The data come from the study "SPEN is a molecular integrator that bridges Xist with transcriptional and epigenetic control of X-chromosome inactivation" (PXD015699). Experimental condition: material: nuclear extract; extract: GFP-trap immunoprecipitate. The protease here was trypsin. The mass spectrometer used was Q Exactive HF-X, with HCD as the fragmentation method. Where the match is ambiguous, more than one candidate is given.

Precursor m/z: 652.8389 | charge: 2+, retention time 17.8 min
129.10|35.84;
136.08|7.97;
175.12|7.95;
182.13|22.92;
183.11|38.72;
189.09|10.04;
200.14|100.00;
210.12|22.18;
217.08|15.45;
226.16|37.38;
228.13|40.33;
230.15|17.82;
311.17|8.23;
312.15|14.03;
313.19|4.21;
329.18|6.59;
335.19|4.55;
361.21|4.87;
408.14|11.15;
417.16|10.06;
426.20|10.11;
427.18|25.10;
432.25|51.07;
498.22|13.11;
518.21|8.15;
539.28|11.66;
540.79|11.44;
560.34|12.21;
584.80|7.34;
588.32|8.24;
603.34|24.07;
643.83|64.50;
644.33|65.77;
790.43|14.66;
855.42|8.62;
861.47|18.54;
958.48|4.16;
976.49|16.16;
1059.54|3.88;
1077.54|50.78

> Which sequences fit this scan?
QVTDAETKPKST - 0.99

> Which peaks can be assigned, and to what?
m/z 189.09: y2-H2O
m/z 200.14: a2
m/z 210.12: b2-H2O
m/z 217.08: int(TD)
m/z 226.16: int(KP)
m/z 228.13: b2
m/z 230.15: int(TK)
m/z 311.17: b3-H2O
m/z 312.15: b3-NH3
m/z 329.18: b3
m/z 335.19: y3
m/z 417.16: int(TDAE)
m/z 426.20: b4-H2O
m/z 427.18: b4-NH3
m/z 432.25: y4
m/z 498.22: b5-NH3
m/z 539.28: y10^2
m/z 540.79: b10-H2O^2
m/z 560.34: y5
m/z 584.80: b11-NH3^2
m/z 643.83: precursor-H2O^2
m/z 644.33: precursor-NH3^2
m/z 790.43: y7
m/z 855.42: b8-H2O
m/z 861.47: y8
m/z 958.48: y9-H2O
m/z 976.49: y9
m/z 1059.54: y10-H2O
m/z 1077.54: y10

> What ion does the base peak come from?
The peak at m/z 200.14 is a2: the first 2 residues (QV), charge 1+, minus CO.